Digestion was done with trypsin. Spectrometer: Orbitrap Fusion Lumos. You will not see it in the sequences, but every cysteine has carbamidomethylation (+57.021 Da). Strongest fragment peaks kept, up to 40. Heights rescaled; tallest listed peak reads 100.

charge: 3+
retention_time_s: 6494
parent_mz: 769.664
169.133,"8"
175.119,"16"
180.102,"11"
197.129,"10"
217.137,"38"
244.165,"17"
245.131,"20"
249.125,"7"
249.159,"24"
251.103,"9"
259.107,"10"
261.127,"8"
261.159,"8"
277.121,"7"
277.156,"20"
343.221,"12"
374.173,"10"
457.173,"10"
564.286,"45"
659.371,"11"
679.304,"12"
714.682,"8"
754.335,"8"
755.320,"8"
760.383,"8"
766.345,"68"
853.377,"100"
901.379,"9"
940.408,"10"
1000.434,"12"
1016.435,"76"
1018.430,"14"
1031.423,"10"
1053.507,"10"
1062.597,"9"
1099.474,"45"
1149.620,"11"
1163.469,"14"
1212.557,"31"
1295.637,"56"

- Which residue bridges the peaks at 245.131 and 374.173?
  Gap 129.042: glutamate (E), residue mass 129.043.

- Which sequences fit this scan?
  MLEFESYMLM(+15.99)YSSDNQFR, 0.98

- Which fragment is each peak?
  853.377: y7+; 1016.435: y8+; 766.345: y6+; 564.286: y4+; 1099.474: y9-CH4SO+; 217.137: a2+; 1212.557: y10-CH4SO+; 245.131: b2+; 175.119: y1+; 1163.469: y9+; 679.304: y5+; 1031.423: b8+; 374.173: b3+; 251.103: int(SY); 261.127: int(LM(+15.99))

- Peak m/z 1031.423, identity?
  It is b8+ at m/z 1031.423: the first 8 residues (MLEFESYM), charge 1+.